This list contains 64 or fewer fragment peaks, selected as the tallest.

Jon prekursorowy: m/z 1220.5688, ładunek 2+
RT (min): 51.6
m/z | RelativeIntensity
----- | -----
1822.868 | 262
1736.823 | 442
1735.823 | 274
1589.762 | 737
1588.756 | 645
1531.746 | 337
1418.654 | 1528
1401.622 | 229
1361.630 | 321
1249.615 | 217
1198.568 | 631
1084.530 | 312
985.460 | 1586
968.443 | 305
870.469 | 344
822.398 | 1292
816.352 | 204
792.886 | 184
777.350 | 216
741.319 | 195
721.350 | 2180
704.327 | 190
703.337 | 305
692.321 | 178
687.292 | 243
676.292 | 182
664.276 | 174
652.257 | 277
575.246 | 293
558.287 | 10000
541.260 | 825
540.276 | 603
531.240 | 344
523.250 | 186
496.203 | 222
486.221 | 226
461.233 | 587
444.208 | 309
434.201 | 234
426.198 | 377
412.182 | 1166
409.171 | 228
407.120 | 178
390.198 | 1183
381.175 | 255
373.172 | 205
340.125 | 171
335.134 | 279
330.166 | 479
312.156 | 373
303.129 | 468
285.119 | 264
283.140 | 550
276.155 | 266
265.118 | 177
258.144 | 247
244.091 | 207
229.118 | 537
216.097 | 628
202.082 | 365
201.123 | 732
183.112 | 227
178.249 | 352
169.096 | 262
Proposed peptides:
1) N(+0.98)LTNSSSFGLGYNVYTYPANEK [98%]
PTMs: deamidation on N1; Chemical formula: C109H158N26O38; Matched intensity: 89%; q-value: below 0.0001; Measured neutral mass: 2439.123 Da; Order taken from the database: N1-L2, E21-K22
Assignments:
- internal-PA, 169.10
- a_2, 201.12
- internal-NS, 202.08
- internal-TN, 216.10
- b_2, 229.12
- internal-NE, 244.09
- y_2-H2O, 258.14
- internal-YT, 265.12
- y_2, 276.16
- internal-PAN, 283.14
- internal-TNS-H2O, 285.12
- internal-TNS, 303.13
- b_3-H2O, 312.16
- b_3, 330.17
- internal-GYN, 335.13
- y_3-NH3, 373.17
- y_3, 390.20
- internal-SSSF, 409.17
- internal-PANE, 412.18
- b_4-H2O, 426.20
- internal-GYNV, 434.20
- b_4, 444.21
- y_4, 461.23
- b_5, 531.24
- y_5-H2O, 540.28
- y_5-NH3, 541.26
- y_5, 558.29
- b_7-H2O, 687.29
- y_6-H2O, 703.34
- y_6-NH3, 704.33
- y_6, 721.35
- y_7, 822.40
- y_8-NH3, 968.44
- y_8, 985.46
- y_9, 1084.53
- y_10, 1198.57
- y_11, 1361.63
- y_12-NH3, 1401.62
- y_12, 1418.65
- y_13, 1531.75
- y_14, 1588.76
- y_14 isotope, 1589.76
- y_15, 1735.82
- y_15 isotope, 1736.82
- y_16, 1822.87

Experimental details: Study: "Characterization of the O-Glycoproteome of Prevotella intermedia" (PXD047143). The sample was prepared from Prevotella intermedia ATCC 25611 = DSM 20706. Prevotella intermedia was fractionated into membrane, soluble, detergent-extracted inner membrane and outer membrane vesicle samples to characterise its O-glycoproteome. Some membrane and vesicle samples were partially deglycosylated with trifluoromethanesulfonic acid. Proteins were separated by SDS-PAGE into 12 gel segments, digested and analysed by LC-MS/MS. The sample: strain: ATCC 25611. The proteins were cleaved with trypsin. Measured on Orbitrap Fusion Lumos.